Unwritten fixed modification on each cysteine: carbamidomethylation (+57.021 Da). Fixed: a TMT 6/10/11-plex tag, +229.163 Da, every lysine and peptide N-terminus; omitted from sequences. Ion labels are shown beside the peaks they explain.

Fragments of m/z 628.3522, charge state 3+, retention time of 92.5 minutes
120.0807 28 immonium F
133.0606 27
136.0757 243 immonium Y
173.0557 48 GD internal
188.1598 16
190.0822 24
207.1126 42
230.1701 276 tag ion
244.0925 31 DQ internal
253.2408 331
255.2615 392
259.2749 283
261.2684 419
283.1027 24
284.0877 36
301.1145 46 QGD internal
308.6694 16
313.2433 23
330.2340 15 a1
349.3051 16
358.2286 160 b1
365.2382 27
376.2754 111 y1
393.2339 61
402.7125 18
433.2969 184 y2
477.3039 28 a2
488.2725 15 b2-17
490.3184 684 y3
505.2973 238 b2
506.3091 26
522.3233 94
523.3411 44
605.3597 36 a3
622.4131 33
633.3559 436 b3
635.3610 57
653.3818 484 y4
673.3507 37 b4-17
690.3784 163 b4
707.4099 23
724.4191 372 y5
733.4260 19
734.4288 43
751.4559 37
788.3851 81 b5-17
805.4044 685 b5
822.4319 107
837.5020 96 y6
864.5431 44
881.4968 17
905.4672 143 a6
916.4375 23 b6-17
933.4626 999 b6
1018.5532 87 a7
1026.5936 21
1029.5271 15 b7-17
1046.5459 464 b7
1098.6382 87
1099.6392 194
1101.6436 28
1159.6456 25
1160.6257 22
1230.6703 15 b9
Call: QFQGDQLLAYGGK - 99%
PTMs: only the fixed ones
Molecular formula: C80[13C]8H137N19[15N]2O24
Backbone bonds with an ion: 12 of 12
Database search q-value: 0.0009
Observed mass: 1882.035 Da

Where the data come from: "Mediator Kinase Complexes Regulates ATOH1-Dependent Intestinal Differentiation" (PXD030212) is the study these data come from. The sample derives from Mus musculus. Experimental condition: material: small intestinal organoids. Proteins were subjected to digestion with trypsin. Data acquired on Orbitrap Exploris 480.